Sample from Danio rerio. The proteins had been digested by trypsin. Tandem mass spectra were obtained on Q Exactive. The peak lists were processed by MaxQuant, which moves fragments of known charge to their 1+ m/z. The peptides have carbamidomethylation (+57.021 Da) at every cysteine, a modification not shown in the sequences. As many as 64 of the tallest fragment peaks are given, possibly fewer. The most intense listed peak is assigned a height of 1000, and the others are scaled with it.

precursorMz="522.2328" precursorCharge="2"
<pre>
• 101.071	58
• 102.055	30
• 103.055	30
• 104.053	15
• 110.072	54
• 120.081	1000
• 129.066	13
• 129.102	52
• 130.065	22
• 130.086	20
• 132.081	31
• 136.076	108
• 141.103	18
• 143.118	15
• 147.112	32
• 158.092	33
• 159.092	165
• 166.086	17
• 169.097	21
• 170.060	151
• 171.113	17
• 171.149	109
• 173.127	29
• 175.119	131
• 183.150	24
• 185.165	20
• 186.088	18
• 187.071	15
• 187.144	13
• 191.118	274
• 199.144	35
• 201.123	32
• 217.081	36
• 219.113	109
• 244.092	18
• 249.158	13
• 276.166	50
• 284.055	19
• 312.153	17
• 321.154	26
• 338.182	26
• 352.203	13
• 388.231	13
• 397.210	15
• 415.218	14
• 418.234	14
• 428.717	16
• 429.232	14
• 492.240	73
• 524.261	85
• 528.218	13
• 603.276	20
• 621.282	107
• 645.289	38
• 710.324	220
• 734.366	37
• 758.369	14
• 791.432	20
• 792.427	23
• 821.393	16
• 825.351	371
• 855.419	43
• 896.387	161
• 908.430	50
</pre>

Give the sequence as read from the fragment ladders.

The precursor ion (m/z 522.2328, charge 2+) has a neutral mass of 1042.451 Da.

Series: y; read from: C-terminus; start: water plus a proton (19.018):
y1 175.119: +156.101 = R
y2 338.182: +163.063 = Y
y3 524.261: +186.079 = W
y 710.324: +186.063 = a gap (could be W, or A + D, or E + G, in either order)
y 825.351: +115.027 = D
y 896.387: +71.036 = A
From the last y ion to the whole peptide (MH+): 147.07 = F

Combined: FAD(186.063 Da)WYR. These steps give only the mass of each gap.

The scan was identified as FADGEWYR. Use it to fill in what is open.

186.063 = GE (calculated 186.064)
The whole peptide comes to 1042.451 Da, against 1042.451 measured.

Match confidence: secure, 99%
Fragment ions: [(120.081, "Imm-F"), (825.351, "y6"), (191.118, "a2"), (710.324, "y5"), (159.092, "Imm-W"), (896.387, "y7"), (175.119, "y1"), (219.113, "b2"), (136.076, "Imm-Y"), (524.261, "y3"), (158.092, "y1-NH3"), (102.055, "Imm-E"), (321.154, "y2-NH3"), (338.182, "y2"), (244.092, "internal ADG"), (187.071, "internal AD")]